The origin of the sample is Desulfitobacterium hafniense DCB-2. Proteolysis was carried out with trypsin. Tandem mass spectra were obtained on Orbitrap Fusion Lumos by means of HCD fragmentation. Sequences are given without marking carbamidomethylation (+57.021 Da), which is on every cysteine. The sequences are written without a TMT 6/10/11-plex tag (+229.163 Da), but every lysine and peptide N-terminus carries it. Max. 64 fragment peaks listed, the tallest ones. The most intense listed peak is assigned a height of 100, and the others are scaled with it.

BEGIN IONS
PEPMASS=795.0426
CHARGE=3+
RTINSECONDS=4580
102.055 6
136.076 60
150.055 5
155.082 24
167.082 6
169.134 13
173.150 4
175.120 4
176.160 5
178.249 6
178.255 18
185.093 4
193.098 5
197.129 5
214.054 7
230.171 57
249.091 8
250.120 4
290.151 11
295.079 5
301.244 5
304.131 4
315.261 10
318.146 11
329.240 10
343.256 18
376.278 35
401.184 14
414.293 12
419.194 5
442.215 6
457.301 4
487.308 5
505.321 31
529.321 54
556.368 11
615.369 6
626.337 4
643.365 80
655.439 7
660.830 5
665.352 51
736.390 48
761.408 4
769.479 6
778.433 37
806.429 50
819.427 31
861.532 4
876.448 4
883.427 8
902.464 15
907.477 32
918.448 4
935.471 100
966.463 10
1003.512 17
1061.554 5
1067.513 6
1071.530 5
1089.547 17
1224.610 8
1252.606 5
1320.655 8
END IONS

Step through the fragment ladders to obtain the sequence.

From precursor m/z 795.0426 and charge 3+, the neutral mass comes to 2382.106 Da.

y ladder from the C-terminus, baseline water + proton = 19.018:
y1 376.278: +357.260 = K(+229.16)
y2 505.321: +129.043 = E
y3 665.352: +160.031 = C(+57.02)
y4 736.390: +71.038 = A
y5 883.427: +147.037 = M(+15.99)
Spacing between the final y ion and MH+: 1499.69 = a stretch that the mass alone does not identify

b series read N-terminus first; origin at a proton (1.007):
b1 343.256: +342.249 = L/I with the terminal +229.16
b2 414.293: +71.037 = A
b3 529.321: +115.028 = D
b4 643.365: +114.044 = N
b5 806.429: +163.064 = Y
b6 935.471: +129.042 = E
b8 1089.547: +154.076 = tentatively G + P, order unknown
b9 1252.606: +163.059 = Y

The complement of y 883.427 lies 248.09 from b 1252.606: tentatively M(+15.99) + T, order unknown

Result: LADNYE[154.076]Y[248.09]M(ox)ACEK, incomplete where a mass is shown. L stands for leucine or isoleucine, which have the same mass.

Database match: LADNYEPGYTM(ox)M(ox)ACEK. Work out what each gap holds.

- PG: calculated 154.074, observed 154.076
- TM(ox): calculated 248.083, observed 248.09
Whole peptide: calculated 2382.095 Da, measured 2382.106.

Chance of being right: 99%
Ions assigned:
E immonium 102.055
Y immonium 136.076
PG internal 155.082
intact tag 230.171
TM(ox) internal 249.091
M(ox)M(ox) internal 295.079
a1+ 315.261
PGY internal 318.146
b1+ 343.256
y1+ 376.278
b2+ 414.293
PGYT internal 419.194
y5++ 442.215
y2-H2O+ 487.308
y2+ 505.321
b3+ 529.321
a4+ 615.369
b4-NH3+ 626.337
b4+ 643.365
y3+ 665.352
y4+ 736.390
a5+ 778.433
b5+ 806.429
y5-CH4SO+ 819.427
y5+ 883.427
a6+ 907.477
b6-NH3+ 918.448
b6+ 935.471
y6-CH4SO+ 966.463
a8+ 1061.554
y7-CH4SO+ 1067.513
b8-H2O+ 1071.530
b8+ 1089.547
a9+ 1224.610
b9+ 1252.606